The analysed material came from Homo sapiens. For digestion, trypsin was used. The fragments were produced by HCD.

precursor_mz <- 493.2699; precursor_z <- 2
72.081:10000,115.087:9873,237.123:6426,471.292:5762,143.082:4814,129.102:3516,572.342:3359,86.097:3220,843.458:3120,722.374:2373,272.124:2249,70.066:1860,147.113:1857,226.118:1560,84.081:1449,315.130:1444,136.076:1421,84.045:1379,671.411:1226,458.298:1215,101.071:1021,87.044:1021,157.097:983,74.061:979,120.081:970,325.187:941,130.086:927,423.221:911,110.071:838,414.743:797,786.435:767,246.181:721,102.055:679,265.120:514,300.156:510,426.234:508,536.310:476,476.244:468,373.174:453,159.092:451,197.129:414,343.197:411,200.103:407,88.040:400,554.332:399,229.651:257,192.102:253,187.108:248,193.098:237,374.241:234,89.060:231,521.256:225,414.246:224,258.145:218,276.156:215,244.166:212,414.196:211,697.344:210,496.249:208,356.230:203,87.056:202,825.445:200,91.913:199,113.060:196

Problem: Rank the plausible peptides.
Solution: [Carbamyl]-VGDVTPQVK
Probability correct: 99%
Alternative assignments: none

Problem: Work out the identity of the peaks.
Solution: 70.066 imm. P, 72.081 imm. V, 74.061 imm. T, 84.045 imm. Q-NH3, 84.081 imm. K-NH3, 88.040 imm. D, 101.071 imm. Q, 115.087 a1, 129.102 y1-H2O, 130.086 y1-NH3, 143.082 b1, 147.113 y1, 200.103 b2, 226.118 internal PQ, 246.181 y2, 272.124 internal GDV, 315.130 b3, 325.187 internal PQV, 356.230 y3-H2O, 373.174 internal GDVT, 374.241 y3, 414.196 b4, 426.234 internal VTPQ, 471.292 y4, 554.332 y5-H2O, 572.342 y5, 671.411 y6, 786.435 y7, 825.445 y8-H2O, 843.458 y8

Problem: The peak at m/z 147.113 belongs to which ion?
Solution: The m/z 147.113 peak is y1, meaning the last residue (K), charge 1+.

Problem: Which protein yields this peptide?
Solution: Treacle protein (TCOF1, Q13428), residues 245 to 253.

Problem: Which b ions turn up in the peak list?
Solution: b1, b2, b3 and b4.